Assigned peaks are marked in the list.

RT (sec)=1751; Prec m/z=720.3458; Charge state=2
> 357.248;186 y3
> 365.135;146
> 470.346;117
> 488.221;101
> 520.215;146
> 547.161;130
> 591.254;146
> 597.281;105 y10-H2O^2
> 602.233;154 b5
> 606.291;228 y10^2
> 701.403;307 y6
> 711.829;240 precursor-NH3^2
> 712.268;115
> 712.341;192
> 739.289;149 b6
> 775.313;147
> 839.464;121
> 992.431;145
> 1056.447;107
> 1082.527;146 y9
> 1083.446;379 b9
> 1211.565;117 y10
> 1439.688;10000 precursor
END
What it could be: {"DLEEDHAC(+57.02)IPIK": "90%"}
Theoretical neutral mass: 1438.6762 Da
Precursor mass error: +0.6 ppm
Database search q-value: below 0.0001
Organism: Homo sapiens
Order not fixed by the main ion series: D1-L2, E4-D5, A7-I9, P10-K12

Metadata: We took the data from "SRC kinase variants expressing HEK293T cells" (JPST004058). In terms of species, the sample is from Homo sapiens. Sample details: strain: HEK293T; material: cell lysate; extract: TiO2 phosphopeptide enrichment. Proteolysis was carried out with trypsin.